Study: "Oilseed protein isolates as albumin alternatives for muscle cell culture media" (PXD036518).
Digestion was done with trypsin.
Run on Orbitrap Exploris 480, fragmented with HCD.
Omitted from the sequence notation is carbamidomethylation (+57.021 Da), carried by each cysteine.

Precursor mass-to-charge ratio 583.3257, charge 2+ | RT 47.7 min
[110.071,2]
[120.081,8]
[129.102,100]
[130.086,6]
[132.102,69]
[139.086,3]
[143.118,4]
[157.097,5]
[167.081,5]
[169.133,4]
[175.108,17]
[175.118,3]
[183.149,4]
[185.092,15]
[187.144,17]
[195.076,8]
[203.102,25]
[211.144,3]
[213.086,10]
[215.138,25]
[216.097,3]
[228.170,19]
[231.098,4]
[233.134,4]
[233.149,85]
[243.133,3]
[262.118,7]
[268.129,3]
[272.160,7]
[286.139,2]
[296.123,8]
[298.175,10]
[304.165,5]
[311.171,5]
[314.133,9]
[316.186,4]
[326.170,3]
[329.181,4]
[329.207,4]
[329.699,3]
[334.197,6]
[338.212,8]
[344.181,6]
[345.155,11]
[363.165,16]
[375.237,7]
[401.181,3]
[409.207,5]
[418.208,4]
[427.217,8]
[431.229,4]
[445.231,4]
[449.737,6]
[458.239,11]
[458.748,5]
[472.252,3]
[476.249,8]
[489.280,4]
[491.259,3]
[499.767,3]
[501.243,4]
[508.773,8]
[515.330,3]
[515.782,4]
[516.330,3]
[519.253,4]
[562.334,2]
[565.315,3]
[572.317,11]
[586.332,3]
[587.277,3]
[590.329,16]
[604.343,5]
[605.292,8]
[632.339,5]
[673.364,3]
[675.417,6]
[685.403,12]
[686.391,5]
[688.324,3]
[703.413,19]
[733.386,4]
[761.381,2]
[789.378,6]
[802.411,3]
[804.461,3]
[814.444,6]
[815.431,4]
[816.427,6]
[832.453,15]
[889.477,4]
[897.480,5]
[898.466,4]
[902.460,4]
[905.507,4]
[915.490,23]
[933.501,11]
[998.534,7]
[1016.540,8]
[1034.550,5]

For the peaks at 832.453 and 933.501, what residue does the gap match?
Subtraction gives 101.048, which matches the residue mass of threonine (T) (101.048).

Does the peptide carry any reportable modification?
No.

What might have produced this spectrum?
VKFNTIETTL (confident)

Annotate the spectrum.
233.149  y2+
132.102  y1+
203.102  int. TT
215.138  y2-H2O+
915.490  b8-H2O+
228.170  b2+
703.413  b6+
175.108  int. TT-CO
590.329  b5+
363.165  int. FNT
185.092  int. TT-H2O
832.453  b7+
685.403  b6-H2O+
572.317  b5-H2O+
933.501  b8+
345.155  int. FNT-H2O
213.086  int. ET-H2O
120.081  immonium F
476.249  int. FNTI
1016.540  b9-H2O+
508.773  b9-H2O++
375.237  b3+
262.118  int. FN
334.197  y3+
344.181  int. TIE
675.417  a6+
814.444  b7-H2O+
1034.550  b9+
686.391  b6-NH3+
311.171  int. NTI-H2O
316.186  y3-H2O+
445.231  y4-H2O+
905.507  a8+
231.098  int. ET
329.181  int. NTI
815.431  b7-NH3+
489.280  b4+
216.097  int. NT
326.170  int. TIE-H2O
491.259  int. KFNT
243.133  int. IE
804.461  a7+
472.252  b4-NH3+
211.144  b2-NH3+
562.334  a5+

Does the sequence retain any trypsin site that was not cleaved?
1 found, after K2.

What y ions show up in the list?
y1, y2 and y3.

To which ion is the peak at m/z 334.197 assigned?
The peak at m/z 334.197 is the ion y3+, which here means the last 3 residues (TTL), charge 1+.